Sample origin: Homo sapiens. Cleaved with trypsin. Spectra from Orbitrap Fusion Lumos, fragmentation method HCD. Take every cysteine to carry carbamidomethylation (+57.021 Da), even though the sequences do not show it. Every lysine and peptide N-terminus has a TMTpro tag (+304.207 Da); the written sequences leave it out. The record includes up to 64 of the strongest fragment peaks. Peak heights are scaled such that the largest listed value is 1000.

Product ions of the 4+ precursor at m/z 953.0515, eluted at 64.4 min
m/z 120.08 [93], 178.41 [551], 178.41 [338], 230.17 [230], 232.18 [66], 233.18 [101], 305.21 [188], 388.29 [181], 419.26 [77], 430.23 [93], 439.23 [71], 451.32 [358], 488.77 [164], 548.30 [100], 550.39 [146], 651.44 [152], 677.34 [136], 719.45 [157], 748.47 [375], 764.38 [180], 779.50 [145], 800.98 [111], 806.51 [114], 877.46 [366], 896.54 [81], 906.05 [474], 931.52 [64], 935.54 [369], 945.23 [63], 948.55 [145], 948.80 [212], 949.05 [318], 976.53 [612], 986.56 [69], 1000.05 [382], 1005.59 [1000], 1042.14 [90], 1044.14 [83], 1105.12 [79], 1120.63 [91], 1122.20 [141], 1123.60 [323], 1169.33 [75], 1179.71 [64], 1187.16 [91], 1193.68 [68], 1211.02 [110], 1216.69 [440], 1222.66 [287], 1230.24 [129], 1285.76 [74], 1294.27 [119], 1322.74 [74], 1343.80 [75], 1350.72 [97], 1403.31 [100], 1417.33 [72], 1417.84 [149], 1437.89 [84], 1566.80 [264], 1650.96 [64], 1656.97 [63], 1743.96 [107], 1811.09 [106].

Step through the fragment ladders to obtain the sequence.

With m/z 953.0515 and charge 4+, the precursor has a neutral mass of 3808.177 Da.

y series from the C-terminal end, starting value H2O + H+ (19.018):
y1 451.32: +432.30 = K(+304.21)
y2 550.39: +99.07 = V
y3 651.44: +101.05 = T
y4 779.50: +128.06 = Q
y6 1005.59: +226.09 = a gap that may be E + P (this step gives no order)
y7 1437.89: +432.30 = K(+304.21)
y 1811.09: +373.20 = residues left unassigned
Subtracting the last y ion from MH+: 1998.09 = residues left unassigned

Series: b; read from: N-terminus; start: a proton (1.007):
b1 419.26: +418.25 = N with the terminal +304.21
b2 548.30: +129.04 = E
b3 677.34: +129.04 = E
b4 764.38: +87.04 = S
b5 877.46: +113.08 = L/I
b6 976.53: +99.07 = V
b7 1123.60: +147.07 = F
b8 1222.66: +99.06 = V
b9 1350.72: +128.06 = Q
b11 1566.80: +216.08 = a gap that may be D + T, or E + S (this step gives no order)

Given the precursor mass, the b ion at 1566.80 and the y ion at 1811.09 break bonds that are 432.30 apart: K(+304.21)

Result: NEESLVFVQ[216.08]K[373.20]K[226.09]QTVK, incomplete where a mass is shown. Leu and Ile weigh the same, so both are written L.

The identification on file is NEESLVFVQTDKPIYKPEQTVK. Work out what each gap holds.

- TD: calculated 216.075, observed 216.08
- PIY: calculated 373.200, observed 373.20
- PE: calculated 226.095, observed 226.09
Calculated mass 3808.177 Da; observed 3808.177 Da.

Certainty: 0.99
Ions assigned: y6 1005.59, b6 976.53, y10++ 906.05, b12++ 1000.05, y11+++ 748.47, b16+++ 935.54, b5 877.46, y1 451.32, b7 1123.60, parent-NH3++++ isotope 949.05, b8 1222.66, b11 1566.80, parent-NH3++++ 948.80, tag ion 305.21, b4 764.38, y7++ 719.45, y3 651.44, y16++ isotope 1417.84, y2 550.39, parent-H2O++++ 948.55, y4 779.50, y11++ 1122.20, b3 677.34, y13++ 1230.24, y14++ 1294.27, int KPIY 806.51, y8++ 800.98, y10 1811.09, b2 548.30, b9 1350.72, F immonium 120.08, y7 1437.89, b14++ 1105.12, b1 419.26, y15++ 1343.80, y14-NH3++ 1285.76, y16++ 1417.33, y12++ 1179.71, y16+++ 945.23